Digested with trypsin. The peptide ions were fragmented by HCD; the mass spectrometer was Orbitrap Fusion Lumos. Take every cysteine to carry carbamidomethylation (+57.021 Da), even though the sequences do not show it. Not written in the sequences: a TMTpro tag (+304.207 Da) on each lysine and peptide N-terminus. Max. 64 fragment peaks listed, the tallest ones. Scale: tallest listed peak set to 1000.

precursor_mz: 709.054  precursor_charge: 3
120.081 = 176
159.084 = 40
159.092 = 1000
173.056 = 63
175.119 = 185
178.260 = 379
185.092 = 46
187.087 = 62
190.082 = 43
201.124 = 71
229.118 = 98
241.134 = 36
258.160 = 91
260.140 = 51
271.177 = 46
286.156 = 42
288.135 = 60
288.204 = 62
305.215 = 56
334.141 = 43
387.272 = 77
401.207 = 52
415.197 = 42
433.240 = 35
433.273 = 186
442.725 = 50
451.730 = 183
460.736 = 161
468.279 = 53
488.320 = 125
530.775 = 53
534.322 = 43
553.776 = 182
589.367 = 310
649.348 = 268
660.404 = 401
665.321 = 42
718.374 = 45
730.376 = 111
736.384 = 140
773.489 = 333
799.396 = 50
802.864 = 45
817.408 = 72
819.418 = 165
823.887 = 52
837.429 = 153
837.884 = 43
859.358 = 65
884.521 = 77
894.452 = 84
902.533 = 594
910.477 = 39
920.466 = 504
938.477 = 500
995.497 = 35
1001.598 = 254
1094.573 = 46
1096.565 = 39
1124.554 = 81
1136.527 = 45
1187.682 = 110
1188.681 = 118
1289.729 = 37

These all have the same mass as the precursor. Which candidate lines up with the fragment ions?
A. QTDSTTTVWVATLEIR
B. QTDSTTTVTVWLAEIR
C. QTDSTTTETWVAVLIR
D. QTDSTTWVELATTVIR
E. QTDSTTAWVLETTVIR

D fits best.

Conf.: secure
Fragment ions: 175.119 y1 | 288.204 y2 | 387.272 y3 | 488.320 y4 | 589.367 y5 | 660.404 y6 | 773.489 y7 | 902.533 y8 | 1001.598 y9 | 1187.682 y10 | 433.273 b1 | 534.322 b2 | 649.348 b3 | 736.384 b4 | 837.429 b5 | 938.477 b6 | 1124.554 b7 | 271.177 y2-NH3 | 884.521 y8-H2O | 718.374 b4-H2O | 819.418 b5-H2O | 920.466 b6-H2O | 910.477 a6 | 1096.565 a7 | 201.124 int(TV) | 229.118 int(VE) | 258.160 int(WV-CO) | 260.140 int(TW-CO) | 286.156 int(WV) | 288.135 int(TW) | 415.197 int(WVE) | 159.092 W immonium | 305.215 intact tag | 1188.681 y10 iso1